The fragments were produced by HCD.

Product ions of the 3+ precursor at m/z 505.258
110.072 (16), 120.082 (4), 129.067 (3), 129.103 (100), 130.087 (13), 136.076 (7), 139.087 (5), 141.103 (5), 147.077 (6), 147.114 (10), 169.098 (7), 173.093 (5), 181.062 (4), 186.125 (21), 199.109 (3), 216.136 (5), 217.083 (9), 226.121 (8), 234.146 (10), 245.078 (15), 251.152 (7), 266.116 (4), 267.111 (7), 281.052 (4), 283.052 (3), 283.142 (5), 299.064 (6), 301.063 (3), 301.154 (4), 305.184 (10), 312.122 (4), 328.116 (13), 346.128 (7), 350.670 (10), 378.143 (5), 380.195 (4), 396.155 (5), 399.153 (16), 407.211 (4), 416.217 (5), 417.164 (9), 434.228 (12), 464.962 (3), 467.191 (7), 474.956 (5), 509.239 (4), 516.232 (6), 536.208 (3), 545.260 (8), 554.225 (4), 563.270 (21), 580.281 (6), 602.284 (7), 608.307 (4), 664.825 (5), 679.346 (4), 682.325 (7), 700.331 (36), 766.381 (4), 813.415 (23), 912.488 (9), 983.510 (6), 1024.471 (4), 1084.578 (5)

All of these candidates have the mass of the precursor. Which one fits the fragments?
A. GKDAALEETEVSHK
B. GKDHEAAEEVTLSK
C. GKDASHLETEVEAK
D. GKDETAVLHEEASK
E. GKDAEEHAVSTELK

Option D, GKDETAVLHEEASK. b and y ions matched: 4 for A, 5 for B, 4 for C, 15 for D and 6 for E.

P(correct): 99%
Assigned peaks: imm(H) (110.072); y1-H2O (129.103); y1-NH3 (130.087); y1 (147.114); b2-NH3 (169.098); internal-TA (173.093); b2 (186.125); y2-H2O (216.136); internal-DE-CO (217.083); y2 (234.146); internal-DE (245.078); internal-LH (251.152); internal-HE (267.111); b3-H2O (283.142); b3 (301.154); y3 (305.184); internal-DET-H2O (328.116); internal-DET (346.128); y6++ (350.670); internal-HEE-H2O (378.143); internal-LHE (380.195); internal-HEE (396.155); y7++ (407.211); y4-H2O (416.217); internal-DETA (417.164); y4 (434.228); internal-HEEA (467.191); internal-LHEE (509.239); y5-H2O (545.260); y5 (563.270); b6 (602.284); y12++ (664.825); y6-H2O (682.325); y6 (700.331); y7 (813.415); y8 (912.488); y10 (1084.578)